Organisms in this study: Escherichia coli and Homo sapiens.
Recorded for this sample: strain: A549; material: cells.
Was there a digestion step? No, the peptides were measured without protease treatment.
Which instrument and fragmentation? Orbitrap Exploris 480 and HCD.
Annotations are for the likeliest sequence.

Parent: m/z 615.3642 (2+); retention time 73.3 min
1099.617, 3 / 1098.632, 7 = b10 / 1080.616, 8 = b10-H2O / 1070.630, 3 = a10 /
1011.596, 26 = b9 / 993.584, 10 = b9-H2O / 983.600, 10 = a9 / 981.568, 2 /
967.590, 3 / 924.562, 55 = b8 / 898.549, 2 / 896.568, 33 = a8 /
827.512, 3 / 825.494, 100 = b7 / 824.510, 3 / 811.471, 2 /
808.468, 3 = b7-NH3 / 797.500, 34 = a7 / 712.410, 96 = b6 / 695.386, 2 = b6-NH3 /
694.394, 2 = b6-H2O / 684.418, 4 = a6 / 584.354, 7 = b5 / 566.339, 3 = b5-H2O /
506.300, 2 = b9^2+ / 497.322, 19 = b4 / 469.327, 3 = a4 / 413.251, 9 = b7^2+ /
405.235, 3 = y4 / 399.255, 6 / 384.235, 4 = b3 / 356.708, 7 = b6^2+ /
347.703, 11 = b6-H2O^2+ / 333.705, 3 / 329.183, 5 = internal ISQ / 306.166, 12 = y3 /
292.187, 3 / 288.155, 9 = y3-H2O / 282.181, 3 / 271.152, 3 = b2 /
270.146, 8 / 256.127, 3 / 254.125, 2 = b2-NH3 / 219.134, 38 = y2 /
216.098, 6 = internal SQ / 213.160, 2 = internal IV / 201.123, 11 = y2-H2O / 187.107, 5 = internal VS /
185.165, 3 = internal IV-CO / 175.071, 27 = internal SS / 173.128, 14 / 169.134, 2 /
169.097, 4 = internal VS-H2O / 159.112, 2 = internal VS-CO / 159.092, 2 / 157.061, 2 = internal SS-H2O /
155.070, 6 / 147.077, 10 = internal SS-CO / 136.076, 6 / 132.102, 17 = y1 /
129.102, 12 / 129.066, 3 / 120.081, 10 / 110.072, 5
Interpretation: NRLISQIVSSI
Posterior probability: 99%
Modifications: none; Calculated monoisotopic mass: 1228.7139 Da; Error: -0.1 ppm; Explained intensity: 86%; Observed mass: 1228.714 Da